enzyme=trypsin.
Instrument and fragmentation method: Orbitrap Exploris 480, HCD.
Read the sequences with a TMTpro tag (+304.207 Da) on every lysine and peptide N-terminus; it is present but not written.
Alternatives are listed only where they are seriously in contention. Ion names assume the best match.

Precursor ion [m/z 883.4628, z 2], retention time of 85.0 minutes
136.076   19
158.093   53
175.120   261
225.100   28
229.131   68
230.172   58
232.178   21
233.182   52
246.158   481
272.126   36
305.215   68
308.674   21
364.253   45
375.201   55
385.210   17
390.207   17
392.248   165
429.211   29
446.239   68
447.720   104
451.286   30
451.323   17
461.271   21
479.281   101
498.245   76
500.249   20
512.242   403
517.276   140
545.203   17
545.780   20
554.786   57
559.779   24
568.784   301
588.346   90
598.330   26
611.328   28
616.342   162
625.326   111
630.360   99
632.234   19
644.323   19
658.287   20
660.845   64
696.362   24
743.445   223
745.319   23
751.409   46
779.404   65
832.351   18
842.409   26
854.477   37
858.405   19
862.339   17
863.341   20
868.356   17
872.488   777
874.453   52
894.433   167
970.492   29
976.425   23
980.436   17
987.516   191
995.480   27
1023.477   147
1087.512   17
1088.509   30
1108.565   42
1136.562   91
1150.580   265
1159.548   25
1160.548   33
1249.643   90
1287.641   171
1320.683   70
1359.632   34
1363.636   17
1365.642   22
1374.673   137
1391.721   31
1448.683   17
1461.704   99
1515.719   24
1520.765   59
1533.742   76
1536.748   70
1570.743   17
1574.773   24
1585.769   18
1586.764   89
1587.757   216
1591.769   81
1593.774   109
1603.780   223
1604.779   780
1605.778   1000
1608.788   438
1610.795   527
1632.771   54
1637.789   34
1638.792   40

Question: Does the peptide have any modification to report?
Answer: No reportable modification.

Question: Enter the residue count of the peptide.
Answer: Length: 13 residues.

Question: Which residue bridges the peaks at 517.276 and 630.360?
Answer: gap=113.084; residue=leucine or isoleucine (L/I); residue mass=113.084

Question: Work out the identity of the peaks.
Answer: 175.12 [y1 +R] | 246.16 [y2 +A] | 375.20 [y3 +E] | 446.24 [y4 +A] | 517.28 [y5 +A] | 630.36 [y6 +L] | 743.45 [y7 +L] | 872.49 [y8 +E] | 987.52 [y9 +D] | 1150.58 [y10 +Y] | 1287.64 [y11 +H] | 644.32 [y11^2+] | 1374.67 [y12 +S] | 392.25 [b1 +S] | 479.28 [b2 +S] | 616.34 [b3 +H] | 779.40 [b4 +Y] | 894.43 [b5 +D] | 1023.48 [b6 +E] | 512.24 [b6^2+] | 1136.56 [b7 +L] | 568.78 [b7^2+] | 1249.64 [b8 +L] | 625.33 [b8^2+] | 1320.68 [b9 +A] | 660.85 [b9^2+] | 1391.72 [b10 +A] | 696.36 [b10^2+] | 1520.77 [b11 +E] | 158.09 [y1-NH3] | 229.13 [y2-NH3] | 429.21 [y4-NH3] | 500.25 [y5-NH3] | 854.48 [y8-H2O] | 970.49 [y9-NH3] | 461.27 [b2-H2O] | 598.33 [b3-H2O] | 559.78 [b7-H2O^2+] | 364.25 [a1] | 451.29 [a2] | 588.35 [a3] | 751.41 [a4] | 995.48 [a6] | 1108.57 [a7] | 874.45 [p-H2O^2+] | 225.10 [internal SH] | 272.13 [internal AAE] | 385.21 [internal LAAE] | 545.20 [internal HYDE] | 136.08 [Y immonium] | 305.22 [intact tag]

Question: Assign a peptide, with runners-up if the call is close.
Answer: SSHYDELLAAEAR (confidence 99%)

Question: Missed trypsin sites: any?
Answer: Zero missed sites.